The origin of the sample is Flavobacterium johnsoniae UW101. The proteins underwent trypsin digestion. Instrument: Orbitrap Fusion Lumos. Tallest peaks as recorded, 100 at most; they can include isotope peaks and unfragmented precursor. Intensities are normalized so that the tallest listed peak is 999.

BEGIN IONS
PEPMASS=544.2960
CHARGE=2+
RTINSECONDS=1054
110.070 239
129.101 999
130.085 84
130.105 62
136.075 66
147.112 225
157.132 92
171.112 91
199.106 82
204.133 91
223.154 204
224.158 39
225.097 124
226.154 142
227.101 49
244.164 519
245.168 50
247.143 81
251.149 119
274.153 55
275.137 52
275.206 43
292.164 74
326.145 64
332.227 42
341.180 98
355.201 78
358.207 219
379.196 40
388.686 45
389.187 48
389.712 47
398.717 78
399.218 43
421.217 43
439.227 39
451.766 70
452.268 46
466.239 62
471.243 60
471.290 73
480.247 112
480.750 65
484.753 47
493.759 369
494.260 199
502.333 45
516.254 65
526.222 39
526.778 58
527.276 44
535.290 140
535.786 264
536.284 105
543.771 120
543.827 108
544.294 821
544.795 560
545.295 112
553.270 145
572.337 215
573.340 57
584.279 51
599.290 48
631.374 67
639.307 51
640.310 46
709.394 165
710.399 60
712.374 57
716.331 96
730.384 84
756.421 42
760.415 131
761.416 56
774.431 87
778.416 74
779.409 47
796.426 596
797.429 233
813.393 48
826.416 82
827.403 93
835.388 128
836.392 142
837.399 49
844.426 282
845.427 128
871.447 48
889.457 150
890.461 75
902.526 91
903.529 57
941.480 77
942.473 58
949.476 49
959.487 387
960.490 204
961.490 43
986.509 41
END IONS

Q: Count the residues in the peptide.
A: 9 residues long.

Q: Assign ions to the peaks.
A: y1 +K 147.112 | y2 +P 244.164 | y3 +N 358.207 | y4 +I 471.290 | y5 +T 572.337 | y6 +H 709.394 | y6^2 355.201 | y7 +S 796.426 | y7^2 398.717 | y8 +Y 959.487 | y8^2 480.247 | b2 +KY 292.164 | b3 +S 379.196 | b4 +H 516.254 | b6 +TI 730.384 | b7 +N 844.426 | b8 +P 941.480 | b8^2 471.243 | y1-H2O 129.101 | y1-NH3 130.085 | y2-H2O 226.154 | y3-NH3 341.180 | y7-H2O 778.416 | y7-H2O^2 389.712 | b2-H2O 274.153 | b2-NH3 275.137 | b5-H2O 599.290 | b6-H2O 712.374 | b7-H2O 826.416 | b7-NH3 827.403 | p-H2O^2 535.290 | p-NH3^2 535.786 | p^2 544.294 | int SH 225.097 | int SHT 326.145 | int SHTI 439.227 | int HTIN 466.239 | immonium H 110.070 | immonium Y 136.075 | y1-H2O 13C 130.105 | y2 13C 245.168 | y7^2 13C 399.218 | y8^2 13C 480.750 | p-NH3^2 13C 536.284 | p^2 13C 544.795 | p^2 13C2 545.295 | y5 13C 573.340 | y6 13C 710.399 | y7 13C 797.429 | b7 13C 845.427 | y8 13C 960.490 | y8 13C2 961.490

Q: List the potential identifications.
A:
- KYSHTINPK, high
Another precursor seems to contribute: TPEEEGLKGK (2+, m/z 544.28): b2 199.106 | y2 204.133 | y3 332.227 | y5 502.333 | y6 631.374 | y7 760.415 | y8 889.457 | y9 986.509